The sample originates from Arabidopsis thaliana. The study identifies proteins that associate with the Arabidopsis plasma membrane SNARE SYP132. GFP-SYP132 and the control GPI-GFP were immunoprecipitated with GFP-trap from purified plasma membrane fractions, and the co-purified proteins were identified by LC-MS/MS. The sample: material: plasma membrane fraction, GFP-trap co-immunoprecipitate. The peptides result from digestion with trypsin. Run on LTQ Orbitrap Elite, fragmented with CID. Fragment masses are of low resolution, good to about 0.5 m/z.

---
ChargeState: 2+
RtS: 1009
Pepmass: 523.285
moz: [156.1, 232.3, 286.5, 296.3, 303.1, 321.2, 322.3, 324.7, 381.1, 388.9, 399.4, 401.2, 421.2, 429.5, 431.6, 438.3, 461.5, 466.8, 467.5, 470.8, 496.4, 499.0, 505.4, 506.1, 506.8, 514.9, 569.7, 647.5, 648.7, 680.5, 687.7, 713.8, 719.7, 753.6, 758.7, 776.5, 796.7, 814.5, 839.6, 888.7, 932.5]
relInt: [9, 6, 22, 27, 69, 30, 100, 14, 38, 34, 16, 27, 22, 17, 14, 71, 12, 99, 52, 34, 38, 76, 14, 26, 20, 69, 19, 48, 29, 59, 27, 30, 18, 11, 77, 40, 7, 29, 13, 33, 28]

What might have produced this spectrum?
1) IGVETDKAGR	99%

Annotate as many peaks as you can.
232.3 is y2 | 303.1 is y3 | 388.9 is y7++ | 438.3 is y8++ | 466.8 is y9++ | 647.5 is y6 | 776.5 is y7 | 814.5 is b8 | 932.5 is y9

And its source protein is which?
Dihydrolipoyl dehydrogenase 1, mitochondrial (LPD1, Q9M5K3), residues 326 to 335; it is shared, with other genes numbering 1.

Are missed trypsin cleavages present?
1 found, after K7.

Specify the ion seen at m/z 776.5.
m/z 776.5 is assigned as y7, that is, the last 7 residues (ETDKAGR), charge 1+.